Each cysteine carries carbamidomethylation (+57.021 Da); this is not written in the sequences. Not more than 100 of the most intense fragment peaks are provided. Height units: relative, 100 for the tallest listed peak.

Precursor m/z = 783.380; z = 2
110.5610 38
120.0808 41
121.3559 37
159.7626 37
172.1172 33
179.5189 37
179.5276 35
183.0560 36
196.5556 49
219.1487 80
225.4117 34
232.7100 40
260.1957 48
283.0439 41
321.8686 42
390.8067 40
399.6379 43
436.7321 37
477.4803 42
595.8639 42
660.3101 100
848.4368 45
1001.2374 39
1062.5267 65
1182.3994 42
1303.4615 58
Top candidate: FVPCDVSKEEDIK (prob. 0.90)
PTMs: only the fixed ones; Elemental formula: C68H108N16O24S; Share of listed intensity explained: 32%; Bonds covered: 4 of 12; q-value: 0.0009; Protein match: 17-beta-hydroxysteroid dehydrogenase 14 (HSD17B14, A0A671X6V8); Measured neutral mass: 1564.745 Da
Assignments:
y2+ 260.1957
y7+ 848.4368
y9+ 1062.5267
y11++ 660.3101
a2+ 219.1487
imm(F) 120.0808

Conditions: The biological material was derived from Sparus aurata. The proteins had been digested by trypsin. Acquired on Q Exactive.